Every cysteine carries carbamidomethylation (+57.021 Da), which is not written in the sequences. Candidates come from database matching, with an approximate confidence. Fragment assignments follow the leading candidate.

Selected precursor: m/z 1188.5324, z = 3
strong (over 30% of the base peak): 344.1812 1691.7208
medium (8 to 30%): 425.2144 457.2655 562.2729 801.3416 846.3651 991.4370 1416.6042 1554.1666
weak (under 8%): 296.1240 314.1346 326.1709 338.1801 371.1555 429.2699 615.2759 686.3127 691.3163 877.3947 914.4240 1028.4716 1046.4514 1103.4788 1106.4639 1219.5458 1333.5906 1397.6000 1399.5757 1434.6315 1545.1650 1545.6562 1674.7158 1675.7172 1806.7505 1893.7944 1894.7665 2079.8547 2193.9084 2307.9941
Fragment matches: 344.18 b3, 1691.72 y13, 1554.17 y26²⁺, 991.44 y7, 562.27 y4, 846.37 y13²⁺, 425.21 y3, 457.27 b4, 1106.46 y8, 1545.66 y26-NH3²⁺, 691.32 y5, 429.27 a4, 1893.79 y15, 1397.60 y23²⁺, 326.17 b3-H2O, 1333.59 y10, 877.39 y6, 1806.75 y14, 1434.63 y11, 296.12 int(PSE-H2O), 314.13 int(PSE), 1219.55 y9, 371.16 int(PSEG), 338.18 y2, 615.28 int(PSEGPF), 2079.85 y16, 2193.91 y17, 1545.17 y26-H2O²⁺
Possible peptides:
1) TIEIPSEGPFADLNWSDPCTNLDNWEHSYR - 0.99
Modifications: only the fixed ones; Molecular formula: C157H223N41O53S; Error: +0.5 ppm; Intensity explained: 80%; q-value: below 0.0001; Species: Giardia duodenalis; Measured neutral mass: 3562.575 Da

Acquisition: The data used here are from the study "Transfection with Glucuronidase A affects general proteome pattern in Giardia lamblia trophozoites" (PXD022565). Sample organism: Giardia duodenalis assemblage B. Proteins were proteolysed with trypsin. Mass spectrometer: Q Exactive HF. Fragmentation method: HCD.